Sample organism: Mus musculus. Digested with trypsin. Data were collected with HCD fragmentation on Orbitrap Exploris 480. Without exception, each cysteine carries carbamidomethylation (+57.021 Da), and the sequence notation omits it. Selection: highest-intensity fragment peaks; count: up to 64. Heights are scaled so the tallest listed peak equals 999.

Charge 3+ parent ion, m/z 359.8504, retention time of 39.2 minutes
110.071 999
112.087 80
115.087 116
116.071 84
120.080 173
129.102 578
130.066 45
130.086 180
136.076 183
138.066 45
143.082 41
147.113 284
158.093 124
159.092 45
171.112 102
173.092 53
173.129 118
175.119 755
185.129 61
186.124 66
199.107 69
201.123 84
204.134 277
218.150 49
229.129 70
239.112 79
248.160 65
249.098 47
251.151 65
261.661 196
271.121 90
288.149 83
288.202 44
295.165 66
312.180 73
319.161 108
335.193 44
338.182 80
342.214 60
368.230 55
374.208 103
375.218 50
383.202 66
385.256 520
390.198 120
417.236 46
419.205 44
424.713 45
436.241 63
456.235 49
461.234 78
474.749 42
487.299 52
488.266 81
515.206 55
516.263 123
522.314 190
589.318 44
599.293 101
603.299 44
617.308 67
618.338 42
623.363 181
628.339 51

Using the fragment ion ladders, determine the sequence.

Charge 3+ and m/z 359.8504 put the neutral mass of the precursor at 1076.529 Da.

For the y series, read from the C-terminus and start from water plus a proton (19.018):
y1 147.113: +128.095 = K
y2 204.134: +57.021 = G
y3 319.161: +115.027 = D
y4 390.198: +71.037 = A
y5 461.234: +71.036 = A
What remains between the final y ion and the whole peptide (MH+)? 616.30 = a gap (residues unknown)

The b ladder begins at 1.007 (a proton) and is read from the N-terminus:
b2 288.149: +287.142 = possibly M + R, or T + W (order not shown)
b4 516.263: +228.114 = possibly D + L/I, or E + V (order not shown)
b5 617.308: +101.045 = T

These singly charged ions give only part of the sequence: [287.142 Da][228.114 Da]TAADGK.

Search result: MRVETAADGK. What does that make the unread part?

MR weighs 287.142, for the gap of 287.142.
VE weighs 228.111, for the gap of 228.114.
Its calculated mass is 1076.528 Da, and the precursor gives 1076.529.

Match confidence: high, 99%
Peak annotations: 147.113: y_1 | 204.134: y_2 | 319.161: y_3 | 390.198: y_4 | 461.234: y_5 | 288.149: b_2 | 516.263: b_4 | 617.308: b_5 | 129.102: y_1-H2O | 130.086: y_1-NH3 | 186.124: y_2-H2O | 271.121: b_2-NH3 | 599.293: b_5-H2O | 488.266: a_4 | 112.087: imm R-NH3